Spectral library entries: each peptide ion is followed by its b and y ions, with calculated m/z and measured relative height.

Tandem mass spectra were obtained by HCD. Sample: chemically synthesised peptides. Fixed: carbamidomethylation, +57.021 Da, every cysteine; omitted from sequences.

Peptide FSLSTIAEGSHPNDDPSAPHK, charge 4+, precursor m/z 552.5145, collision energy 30
mz[147.113]=7 y1;
mz[191.116]=1 y3++;
mz[235.108]=26 b2;
mz[318.677]=34 y6++;
mz[348.192]=4 b3;
mz[376.190]=2 y7++;
mz[381.224]=25 y3;
mz[435.224]=4 b4;
mz[452.262]=7 y4;
mz[520.234]=4 y15+++;
mz[536.271]=7 b5;
mz[539.294]=12 y5;
mz[557.929]=4 y16+++;
mz[607.781]=6 y11++;
mz[636.346]=44 y6;
mz[649.356]=4 b6;
mz[651.297]=3 y12++;
mz[679.808]=32 y13++;
mz[720.393]=2 b7;
mz[744.329]=36 y14++;
mz[751.373]=5 y7;
mz[779.848]=100 y15++;
mz[836.390]=26 y16++;
mz[886.914]=8 y17++;
mz[930.430]=14 y18++;
mz[1077.496]=16 y10

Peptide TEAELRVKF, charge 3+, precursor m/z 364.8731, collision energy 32
mz[166.086]=82 y1;
mz[197.128]=6 y3++;
mz[231.098]=28 b2;
mz[294.181]=24 y2;
mz[302.135]=4 b3;
mz[331.721]=19 y5++;
mz[393.250]=5 y3;
mz[396.242]=13 y6++;
mz[431.761]=27 y7++;
mz[464.267]=3 b8++;
mz[549.351]=33 y4;
mz[662.435]=100 y5;
mz[791.477]=78 y6;
mz[862.515]=17 y7

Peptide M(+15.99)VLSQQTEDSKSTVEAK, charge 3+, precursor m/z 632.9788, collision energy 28
mz[147.113]=4 y1;
mz[218.150]=15 y2;
mz[247.111]=27 b2;
mz[347.193]=2 y3;
mz[360.195]=21 b3;
mz[425.237]=7 y8++;
mz[446.261]=1 y4;
mz[447.227]=2 b4;
mz[482.751]=2 y9++;
mz[547.272]=2 y10++;
mz[575.286]=1 b5;
mz[597.796]=6 y11++;
mz[634.341]=6 y6;
mz[661.825]=10 y12++;
mz[703.344]=1 b6;
mz[725.855]=9 y13++;
mz[769.371]=70 y14++;
mz[825.913]=100 y15++;
mz[849.468]=5 y8;
mz[875.447]=9 y16++;
mz[964.495]=5 y9;
mz[1048.462]=1 b9;
mz[1093.537]=3 y10;
mz[1194.585]=5 y11;
mz[1322.643]=2 y12

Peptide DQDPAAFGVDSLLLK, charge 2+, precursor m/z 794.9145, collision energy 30
mz[147.113]=22 y1;
mz[244.093]=70 b2;
mz[260.197]=17 y2;
mz[359.120]=78 b3;
mz[373.281]=13 y3;
mz[456.173]=11 b4;
mz[527.210]=13 b5;
mz[573.397]=20 y5;
mz[598.247]=31 b6;
mz[615.858]=72 y12++;
mz[673.372]=7 y13++;
mz[688.424]=22 y6;
mz[745.315]=19 b7;
mz[787.492]=10 y7;
mz[802.337]=4 b8;
mz[844.514]=92 y8;
mz[991.582]=99 y9;
mz[1062.619]=59 y10;
mz[1133.656]=29 y11;
mz[1230.709]=100 y12;
mz[1345.736]=36 y13

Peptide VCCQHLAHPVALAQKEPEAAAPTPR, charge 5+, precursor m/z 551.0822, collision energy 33
mz[175.119]=6 y1;
mz[235.640]=42 y4++;
mz[260.106]=7 b2;
mz[271.158]=3 y5++;
mz[272.172]=21 y2;
mz[373.219]=14 y3;
mz[401.523]=2 b10+++;
mz[420.137]=1 b3;
mz[425.202]=3 b11+++;
mz[435.191]=1 b7++;
mz[455.243]=3 y9++;
mz[470.272]=100 y4;
mz[503.721]=13 b8++;
mz[541.309]=17 y5;
mz[583.812]=1 y11++;
mz[601.781]=8 b10++;
mz[612.346]=7 y6;
mz[614.975]=3 b16+++;
mz[637.300]=21 b11++;
mz[647.326]=2 b17+++;
mz[683.383]=5 y7;
mz[685.254]=2 b5;
mz[690.340]=8 b18+++;
mz[693.842]=12 b12++;
mz[714.019]=12 b19+++;
mz[729.361]=11 b13++;
mz[737.698]=5 b20+++;
mz[739.902]=2 y14++;
mz[775.420]=2 y15++;
mz[793.390]=9 b14++;
mz[798.339]=3 b6;
mz[812.426]=1 y8;
mz[857.437]=1 b15++;
mz[869.376]=5 b7;
mz[909.479]=7 y9;
mz[921.959]=3 b16++;
mz[1006.435]=10 b8;
mz[1202.556]=1 b10;
mz[1273.593]=1 b11

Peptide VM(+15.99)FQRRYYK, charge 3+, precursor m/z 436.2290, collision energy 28
mz[147.113]=6 y1;
mz[247.111]=5 b2;
mz[310.176]=1 y2;
mz[417.724]=3 b6++;
mz[457.254]=3 y6++;
mz[473.239]=1 y3;
mz[499.255]=4 b7++;
mz[530.788]=77 y7++;
mz[580.787]=9 b8++;
mz[604.306]=100 y8++;
mz[629.341]=1 y4

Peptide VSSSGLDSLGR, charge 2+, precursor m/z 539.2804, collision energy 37
mz[175.119]=16 y1;
mz[187.108]=37 b2;
mz[232.140]=13 y2;
mz[274.140]=1 b3;
mz[274.145]=1 y5++;
mz[330.687]=1 y6++;
mz[345.224]=9 y3;
mz[402.714]=1 y8++;
mz[432.257]=92 y4;
mz[531.277]=1 b6;
mz[547.283]=68 y5;
mz[660.367]=33 y6;
mz[717.389]=72 y7;
mz[804.421]=62 y8;
mz[891.453]=100 y9;
mz[978.485]=79 y10